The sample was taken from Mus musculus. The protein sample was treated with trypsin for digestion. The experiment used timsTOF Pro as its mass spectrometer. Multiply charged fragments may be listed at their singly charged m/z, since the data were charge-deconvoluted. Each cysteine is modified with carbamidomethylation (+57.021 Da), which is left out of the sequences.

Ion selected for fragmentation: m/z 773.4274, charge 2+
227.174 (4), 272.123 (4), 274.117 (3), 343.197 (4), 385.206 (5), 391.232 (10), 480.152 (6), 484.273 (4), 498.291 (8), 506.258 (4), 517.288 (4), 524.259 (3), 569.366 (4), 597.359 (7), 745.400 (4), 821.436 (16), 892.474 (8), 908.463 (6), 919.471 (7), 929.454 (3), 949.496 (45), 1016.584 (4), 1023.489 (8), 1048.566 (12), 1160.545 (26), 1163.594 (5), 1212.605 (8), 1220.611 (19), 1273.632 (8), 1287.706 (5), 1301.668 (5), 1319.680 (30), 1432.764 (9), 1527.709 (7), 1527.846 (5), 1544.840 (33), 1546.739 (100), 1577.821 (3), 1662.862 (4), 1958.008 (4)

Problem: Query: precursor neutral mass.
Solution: In daltons, 1544.840, from (m/z − 1.00728) × 2.

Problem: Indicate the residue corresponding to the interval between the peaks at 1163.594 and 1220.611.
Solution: For a gap of 57.017, the match is glycine (G), with residue mass 57.021.

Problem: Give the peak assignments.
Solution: y(3) +PFK at 391.232 | y(4) +D at 506.258 | y(7) +TIT at 821.436 | y(8) +A at 892.474 | y(9) +G at 949.496 | y(10) +V at 1048.566 | y(11) +D at 1163.594 | y(12) +G at 1220.611 | y(13) +V at 1319.680 | y(14) +L at 1432.764 | b(2) +IL at 227.174 | b(5) +VGD at 498.291 | b(6) +V at 597.359 | y(13)-H2O at 1301.668 | a(6) at 569.366 | internal-VGD at 272.123 | internal-GATI at 343.197 | internal-LVGD at 385.206

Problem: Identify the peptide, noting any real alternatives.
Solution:
* ILVGDVGATITDPFK [confident, 99%]

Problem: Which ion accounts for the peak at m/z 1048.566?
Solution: The peak at m/z 1048.566 belongs to y(10), i.e. the last 10 residues (VGATITDPFK), charge 1+.

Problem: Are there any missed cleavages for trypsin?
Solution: Missed sites: 0.

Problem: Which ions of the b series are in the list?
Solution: b2, b5 and b6.

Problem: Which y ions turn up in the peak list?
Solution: y3, y4, y7, y8, y9, y10, y11, y12, y13 and y14.